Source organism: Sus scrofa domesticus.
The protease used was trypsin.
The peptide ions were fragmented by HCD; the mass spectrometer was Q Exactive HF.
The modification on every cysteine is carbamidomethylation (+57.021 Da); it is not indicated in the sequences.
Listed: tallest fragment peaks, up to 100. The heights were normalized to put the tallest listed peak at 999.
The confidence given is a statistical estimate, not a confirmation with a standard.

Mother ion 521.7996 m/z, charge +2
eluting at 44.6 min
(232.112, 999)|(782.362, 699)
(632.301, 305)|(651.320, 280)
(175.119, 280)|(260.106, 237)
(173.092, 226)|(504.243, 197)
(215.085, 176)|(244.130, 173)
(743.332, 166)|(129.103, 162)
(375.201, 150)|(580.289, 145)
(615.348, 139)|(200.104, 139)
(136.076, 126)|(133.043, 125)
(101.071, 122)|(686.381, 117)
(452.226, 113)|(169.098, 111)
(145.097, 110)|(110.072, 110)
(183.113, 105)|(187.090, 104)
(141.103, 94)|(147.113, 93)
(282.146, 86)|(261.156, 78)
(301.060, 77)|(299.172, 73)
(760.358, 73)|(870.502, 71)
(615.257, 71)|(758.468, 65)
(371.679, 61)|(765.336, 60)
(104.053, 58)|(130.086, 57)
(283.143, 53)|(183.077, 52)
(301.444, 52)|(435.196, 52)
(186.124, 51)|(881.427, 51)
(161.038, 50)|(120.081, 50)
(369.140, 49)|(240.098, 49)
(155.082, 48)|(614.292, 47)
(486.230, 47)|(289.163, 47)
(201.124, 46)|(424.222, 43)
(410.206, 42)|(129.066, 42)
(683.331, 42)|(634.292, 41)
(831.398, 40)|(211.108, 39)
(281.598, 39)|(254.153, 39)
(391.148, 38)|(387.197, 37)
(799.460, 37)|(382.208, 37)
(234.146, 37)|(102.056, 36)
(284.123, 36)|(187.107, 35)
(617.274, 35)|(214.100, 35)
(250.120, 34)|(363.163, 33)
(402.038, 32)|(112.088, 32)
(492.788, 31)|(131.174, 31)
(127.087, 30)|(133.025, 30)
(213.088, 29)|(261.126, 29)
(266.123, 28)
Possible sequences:
1. TAAIAPANVSK, probability 0.90
Mods: none | Formula: C45H79N13O15 | Calculated monoisotopic mass: 1041.5819 Da | Matched intensity: 16% | Observed mass: 1041.585 Da | Order not shown by the fragments: T1-A2, P6-V9
Fragment matches: y1-18 129.103; y1-17 130.086; a2 145.097; y1 147.113; b2-18 155.082; b2 173.092; y2 234.146; b3 244.130; y6-18^2 299.172; y6 615.348; y7 686.381; y8 799.460; y9 870.502
Probably co-isolated: CVMAQYNR (2+, m/z 521.23): y1 175.119; b2 260.106; y2 289.163; b3 391.148; y3 452.226; y5 651.320; y6 782.362; y7 881.427